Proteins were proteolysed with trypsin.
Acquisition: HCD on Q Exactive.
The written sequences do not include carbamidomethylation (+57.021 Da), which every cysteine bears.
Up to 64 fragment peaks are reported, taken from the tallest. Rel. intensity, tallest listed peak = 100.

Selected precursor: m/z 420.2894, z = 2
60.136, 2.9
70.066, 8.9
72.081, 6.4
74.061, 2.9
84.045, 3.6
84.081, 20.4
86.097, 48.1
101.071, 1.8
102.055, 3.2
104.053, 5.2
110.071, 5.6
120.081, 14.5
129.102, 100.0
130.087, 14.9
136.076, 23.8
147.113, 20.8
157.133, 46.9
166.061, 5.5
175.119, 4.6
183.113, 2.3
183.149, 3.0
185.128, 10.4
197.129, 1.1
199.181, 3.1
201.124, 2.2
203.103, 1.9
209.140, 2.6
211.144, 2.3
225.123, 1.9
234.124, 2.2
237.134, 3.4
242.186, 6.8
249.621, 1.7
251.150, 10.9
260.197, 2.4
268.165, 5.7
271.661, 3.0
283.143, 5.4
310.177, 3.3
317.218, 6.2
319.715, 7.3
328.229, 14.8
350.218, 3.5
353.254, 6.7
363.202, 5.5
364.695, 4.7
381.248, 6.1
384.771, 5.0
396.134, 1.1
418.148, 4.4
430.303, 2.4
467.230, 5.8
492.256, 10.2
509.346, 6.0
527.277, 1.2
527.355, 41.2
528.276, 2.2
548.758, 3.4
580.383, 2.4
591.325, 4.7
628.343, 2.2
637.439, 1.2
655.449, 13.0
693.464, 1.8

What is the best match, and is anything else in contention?
ALKPLGIK (firm)

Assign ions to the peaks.
147.11 -> y1 | 260.20 -> y2 | 317.22 -> y3 | 430.30 -> y4 | 527.36 -> y5 | 655.45 -> y6 | 328.23 -> y6++ | 384.77 -> y7++ | 185.13 -> b2 | 580.38 -> b6 | 693.46 -> b7 | 129.10 -> y1-H2O | 130.09 -> y1-NH3 | 242.19 -> y2-H2O | 319.72 -> y6-NH3++ | 197.13 -> b4-NH3++ | 157.13 -> a2 | 183.15 -> internal-PL-CO | 211.14 -> internal-PL | 268.17 -> internal-PLG | 381.25 -> internal-PLGI | 70.07 -> imm(P) | 84.08 -> imm(K-NH3) | 86.10 -> imm(L/I)

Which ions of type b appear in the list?
b2, b6 and b7.

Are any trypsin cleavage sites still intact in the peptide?
Zero missed sites.

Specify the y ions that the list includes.
y1, y2, y3, y4, y5, y6 and y7.